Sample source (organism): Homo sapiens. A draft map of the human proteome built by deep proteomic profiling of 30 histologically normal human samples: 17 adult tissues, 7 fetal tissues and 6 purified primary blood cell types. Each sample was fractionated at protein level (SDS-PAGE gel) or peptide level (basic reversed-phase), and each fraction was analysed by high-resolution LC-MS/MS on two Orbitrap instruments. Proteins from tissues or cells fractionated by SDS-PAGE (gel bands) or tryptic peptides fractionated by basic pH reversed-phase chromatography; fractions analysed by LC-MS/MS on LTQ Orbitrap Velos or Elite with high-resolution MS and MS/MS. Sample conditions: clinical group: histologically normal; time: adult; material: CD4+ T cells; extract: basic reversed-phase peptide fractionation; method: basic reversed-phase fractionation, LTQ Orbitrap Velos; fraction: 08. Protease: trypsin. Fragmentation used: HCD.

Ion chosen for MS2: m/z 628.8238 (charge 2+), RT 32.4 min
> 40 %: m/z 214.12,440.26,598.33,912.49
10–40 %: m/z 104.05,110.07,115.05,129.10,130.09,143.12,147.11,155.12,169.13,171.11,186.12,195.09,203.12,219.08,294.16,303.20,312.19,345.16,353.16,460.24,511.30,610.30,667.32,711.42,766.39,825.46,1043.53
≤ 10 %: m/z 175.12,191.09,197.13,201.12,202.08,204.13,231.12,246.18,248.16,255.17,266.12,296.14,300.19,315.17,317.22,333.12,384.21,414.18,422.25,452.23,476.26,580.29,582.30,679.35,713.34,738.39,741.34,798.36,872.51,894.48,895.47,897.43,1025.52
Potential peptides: {"(carb)-AVMSNLSAHGVK": 0.99}
Modifications: carbamylation on the N-terminus | Elemental formula: C52H89N17O17S | Monoisotopic mass: 1255.6343 Da | Protein match: Stalled ribosome sensor GCN1 (GCN1, Q92616) | Precursor neutral mass: 1255.633 Da | Order not shown by the fragments: none
Assignments: 104.05 immonium M | 110.07 immonium H | 115.05 b1 | 129.10 y1-H2O | 130.09 y1-NH3 | 147.11 y1 | 186.12 a2 | 191.09 int MS-CO | 195.09 int HG | 201.12 int LS | 202.08 int SN | 203.12 int VM-CO | 214.12 b2 | 219.08 int MS | 231.12 int VM | 246.18 y2 | 266.12 int AHG | 294.16 int HGV | 296.14 int SAH | 303.20 y3 | 315.17 int SNL | 333.12 int MSN | 345.16 b3 | 353.16 int SAHG | 414.18 b4-H2O | 422.25 y4-H2O | 440.26 y4 | 511.30 y5 | 598.33 y6 | 711.42 y7 | 825.46 y8 | 894.48 y9-H2O | 895.47 y9-NH3 | 912.49 y9 | 1025.52 y10-H2O | 1043.53 y10